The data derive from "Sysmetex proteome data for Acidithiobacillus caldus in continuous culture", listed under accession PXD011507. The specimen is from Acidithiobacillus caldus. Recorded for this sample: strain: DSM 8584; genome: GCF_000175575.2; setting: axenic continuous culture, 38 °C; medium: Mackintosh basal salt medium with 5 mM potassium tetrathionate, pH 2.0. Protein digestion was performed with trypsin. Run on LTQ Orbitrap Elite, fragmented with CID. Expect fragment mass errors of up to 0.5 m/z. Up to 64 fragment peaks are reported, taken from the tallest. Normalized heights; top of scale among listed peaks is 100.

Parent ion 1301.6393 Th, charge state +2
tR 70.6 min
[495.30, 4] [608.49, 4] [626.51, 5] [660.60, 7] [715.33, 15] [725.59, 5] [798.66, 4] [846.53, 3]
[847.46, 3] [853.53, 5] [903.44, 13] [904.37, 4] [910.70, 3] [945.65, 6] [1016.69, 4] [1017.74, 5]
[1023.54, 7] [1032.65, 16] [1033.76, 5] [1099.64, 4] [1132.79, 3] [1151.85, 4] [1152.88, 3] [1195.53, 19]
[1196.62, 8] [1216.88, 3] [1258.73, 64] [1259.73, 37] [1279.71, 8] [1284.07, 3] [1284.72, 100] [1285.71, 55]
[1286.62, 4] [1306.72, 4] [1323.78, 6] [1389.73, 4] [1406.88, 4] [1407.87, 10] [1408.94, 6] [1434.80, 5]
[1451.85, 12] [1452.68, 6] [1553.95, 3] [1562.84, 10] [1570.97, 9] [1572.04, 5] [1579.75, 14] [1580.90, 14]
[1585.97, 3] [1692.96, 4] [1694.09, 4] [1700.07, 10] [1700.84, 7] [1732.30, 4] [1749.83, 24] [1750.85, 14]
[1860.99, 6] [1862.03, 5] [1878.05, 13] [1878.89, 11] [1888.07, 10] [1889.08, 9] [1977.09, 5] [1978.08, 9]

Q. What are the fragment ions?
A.
m/z 495.30: y4
m/z 608.49: b6-H2O
m/z 626.51: b6
m/z 715.33: y6
m/z 725.59: b7
m/z 846.53: y7
m/z 853.53: b8
m/z 903.44: y8
m/z 904.37: y8 isotope
m/z 910.70: b9
m/z 1023.54: b10
m/z 1032.65: y9
m/z 1033.76: y9 isotope
m/z 1151.85: b11
m/z 1152.88: b11 isotope
m/z 1195.53: y10
m/z 1196.62: y10 isotope
m/z 1216.88: y21^2+
m/z 1279.71: b12
m/z 1306.72: y11-NH3
m/z 1323.78: y11
m/z 1389.73: b13-H2O
m/z 1407.87: b13
m/z 1408.94: b13 isotope
m/z 1434.80: y12-NH3
m/z 1451.85: y12
m/z 1452.68: y12 isotope
m/z 1553.95: b14-NH3
m/z 1562.84: y13-NH3
m/z 1570.97: b14
m/z 1572.04: b14 isotope
m/z 1579.75: y13
m/z 1580.90: y13 isotope
m/z 1692.96: y14
m/z 1694.09: y14 isotope
m/z 1700.07: b15
m/z 1749.83: y15
m/z 1750.85: y15 isotope
m/z 1860.99: y16-NH3
m/z 1862.03: y16-NH3 isotope
m/z 1878.05: y16
m/z 1878.89: y16 isotope
m/z 1888.07: b17
m/z 1889.08: b17 isotope
m/z 1977.09: y17

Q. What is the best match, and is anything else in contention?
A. AVLDQVVQGLQQQYEGMGYYNAK
Probability correct: 99%
Also possible: -

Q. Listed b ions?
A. b6, b7, b8, b9, b10, b11, b12, b13, b14, b15 and b17.

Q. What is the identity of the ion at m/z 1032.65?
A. What appears at m/z 1032.65 is y9, namely the last 9 residues (EGMGYYNAK), charge 1+.